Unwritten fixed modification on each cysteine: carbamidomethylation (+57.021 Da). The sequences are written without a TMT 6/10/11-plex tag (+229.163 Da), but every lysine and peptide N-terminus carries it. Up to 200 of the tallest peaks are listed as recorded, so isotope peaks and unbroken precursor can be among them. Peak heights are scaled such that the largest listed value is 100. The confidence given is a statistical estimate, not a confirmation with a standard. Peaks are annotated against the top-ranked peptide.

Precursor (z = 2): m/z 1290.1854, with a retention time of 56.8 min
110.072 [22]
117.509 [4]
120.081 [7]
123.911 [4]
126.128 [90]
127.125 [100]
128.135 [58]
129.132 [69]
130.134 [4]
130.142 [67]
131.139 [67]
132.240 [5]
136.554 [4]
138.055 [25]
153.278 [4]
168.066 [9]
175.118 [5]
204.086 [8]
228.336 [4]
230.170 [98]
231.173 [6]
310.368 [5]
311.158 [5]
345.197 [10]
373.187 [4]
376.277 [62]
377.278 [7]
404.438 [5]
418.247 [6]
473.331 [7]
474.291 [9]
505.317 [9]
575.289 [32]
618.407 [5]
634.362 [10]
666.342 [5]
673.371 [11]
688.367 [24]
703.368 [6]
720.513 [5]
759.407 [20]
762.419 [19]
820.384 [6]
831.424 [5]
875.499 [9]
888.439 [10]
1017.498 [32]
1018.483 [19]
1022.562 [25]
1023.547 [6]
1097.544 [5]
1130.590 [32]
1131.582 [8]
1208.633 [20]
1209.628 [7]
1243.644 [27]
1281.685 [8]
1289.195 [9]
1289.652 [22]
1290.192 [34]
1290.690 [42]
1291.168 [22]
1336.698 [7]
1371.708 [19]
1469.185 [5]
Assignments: y1 +K at 376.277, y2 +E at 505.317, y3 +E at 634.362, y4 +Q at 762.419, y5 +L at 875.499, y6 +F at 1022.562, y7 +W at 1208.633, y8 +Q at 1336.698, b1 +D at 345.197, b3 +TE at 575.289, b4 +L at 688.367, b5 +A at 759.407, b6 +E at 888.439, b7 +E at 1017.498, b8 +L at 1130.590, b9 +L at 1243.644, b10 +Q at 1371.708, a2 at 418.247, precursor-NH3^2 at 1281.685, imm(F) at 120.081, tag ion at 230.170, reporter at 126.128, reporter at 127.125, reporter at 128.135, reporter at 129.132, reporter at 130.134, reporter at 130.142, reporter at 131.139, tag ion 13C at 231.173, y1 13C at 377.278, y7 13C at 1209.628
Peptide call: DTELAEELLQWFLQEEK
Reliability: 99%
Modified residues: only the fixed ones | Calculated mass: 2578.3572 Da | Explained intensity: 74% | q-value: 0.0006 | Taxon: Homo sapiens | Stretches of unproven order: T2-E3

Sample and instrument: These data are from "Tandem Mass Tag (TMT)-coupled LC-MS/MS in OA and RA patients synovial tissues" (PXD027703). Sample from Homo sapiens. For digestion, trypsin was used. Instrument and fragmentation method: Q Exactive, HCD.